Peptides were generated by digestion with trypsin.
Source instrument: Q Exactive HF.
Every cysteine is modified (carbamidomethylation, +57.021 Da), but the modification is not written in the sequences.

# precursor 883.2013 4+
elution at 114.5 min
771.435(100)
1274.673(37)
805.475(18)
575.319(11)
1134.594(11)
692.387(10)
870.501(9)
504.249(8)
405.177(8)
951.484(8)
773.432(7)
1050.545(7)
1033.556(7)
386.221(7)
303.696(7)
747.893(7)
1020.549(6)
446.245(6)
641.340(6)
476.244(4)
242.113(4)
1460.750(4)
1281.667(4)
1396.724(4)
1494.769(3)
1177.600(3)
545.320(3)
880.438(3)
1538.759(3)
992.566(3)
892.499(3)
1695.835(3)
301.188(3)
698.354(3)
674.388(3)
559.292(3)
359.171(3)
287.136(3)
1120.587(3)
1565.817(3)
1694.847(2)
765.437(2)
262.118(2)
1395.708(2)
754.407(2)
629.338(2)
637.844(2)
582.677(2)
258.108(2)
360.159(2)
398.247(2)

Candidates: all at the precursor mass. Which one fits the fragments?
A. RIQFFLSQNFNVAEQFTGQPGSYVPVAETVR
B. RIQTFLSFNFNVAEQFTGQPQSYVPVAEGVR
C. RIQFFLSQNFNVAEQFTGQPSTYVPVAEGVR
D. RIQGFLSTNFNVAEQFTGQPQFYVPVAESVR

Option A, RIQFFLSQNFNVAEQFTGQPGSYVPVAETVR.

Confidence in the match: high, 99%
Marked peaks:
m/z 242.113: internal PGS
m/z 258.108: internal EQ
m/z 262.118: internal NF
m/z 287.136: internal TGQ
m/z 386.221: y7++
m/z 398.247: b3
m/z 405.177: internal EQF
m/z 476.244: internal FLSQ
m/z 545.320: b4
m/z 559.292: b9-NH3++
m/z 575.319: y5
m/z 629.338: y12-NH3++
m/z 637.844: y12++
m/z 641.340: b10++
m/z 674.388: y6
m/z 692.387: b5
m/z 698.354: b11++
m/z 747.893: b12++
m/z 754.407: y7-NH3
m/z 771.435: y7
m/z 805.475: b6
m/z 870.501: y8
m/z 892.499: b7
m/z 992.566: a8
m/z 1020.549: b8
m/z 1033.556: y9
m/z 1120.587: y10
m/z 1134.594: b9
m/z 1177.600: y11
m/z 1274.673: y12
m/z 1281.667: b10
m/z 1395.708: b11
m/z 1494.769: b12
m/z 1565.817: b13
m/z 1694.847: b14